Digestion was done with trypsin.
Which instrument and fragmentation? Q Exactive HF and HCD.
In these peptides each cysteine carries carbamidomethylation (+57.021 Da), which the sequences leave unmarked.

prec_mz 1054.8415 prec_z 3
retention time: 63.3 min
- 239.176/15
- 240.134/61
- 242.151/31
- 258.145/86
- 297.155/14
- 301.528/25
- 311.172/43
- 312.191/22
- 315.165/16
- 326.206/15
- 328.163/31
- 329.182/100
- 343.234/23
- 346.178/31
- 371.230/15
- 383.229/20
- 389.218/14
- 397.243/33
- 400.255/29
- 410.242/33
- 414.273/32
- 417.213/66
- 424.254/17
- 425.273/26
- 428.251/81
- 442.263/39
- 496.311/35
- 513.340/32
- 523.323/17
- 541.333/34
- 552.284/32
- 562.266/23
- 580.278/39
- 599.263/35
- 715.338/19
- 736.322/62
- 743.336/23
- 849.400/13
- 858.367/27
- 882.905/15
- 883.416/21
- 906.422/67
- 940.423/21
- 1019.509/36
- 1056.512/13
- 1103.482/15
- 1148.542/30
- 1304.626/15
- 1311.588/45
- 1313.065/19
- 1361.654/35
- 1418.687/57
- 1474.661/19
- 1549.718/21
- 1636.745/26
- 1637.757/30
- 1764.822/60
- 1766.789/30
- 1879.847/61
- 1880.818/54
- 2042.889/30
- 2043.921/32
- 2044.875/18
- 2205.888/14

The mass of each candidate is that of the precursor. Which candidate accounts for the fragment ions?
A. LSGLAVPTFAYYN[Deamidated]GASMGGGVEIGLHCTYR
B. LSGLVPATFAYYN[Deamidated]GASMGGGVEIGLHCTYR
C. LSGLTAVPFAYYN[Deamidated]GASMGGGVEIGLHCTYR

A, LSGLAVPTFAYYN[Deamidated]GASMGGGVEIGLHCTYR. A count of matched b and y ions gives 22 for A, 19 for B and 19 for C.

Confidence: almost certain
Marked peaks:
240.134: b3-H2O
242.151: internal GLA
258.145: b3
328.163: internal PTF-H2O
329.182: internal SGLA
343.234: a4
346.178: internal PTF
371.230: b4
414.273: a5
417.213: internal PTFA
424.254: b5-H2O
442.263: b5
513.340: a6
523.323: b6-H2O
541.333: b6
580.278: internal PTFAY
599.263: y4
736.322: y5
743.336: internal PTFAYY
849.400: y6
882.905: y17^2
906.422: y7
940.423: y18^2
1019.509: y8
1103.482: y20^2
1148.542: y9
1304.626: y11
1311.588: y24^2
1361.654: y12
1418.687: y13
1549.718: y14
1636.745: y15
1637.757: y15 M+1
1764.822: y17
1879.847: y18
2042.889: y19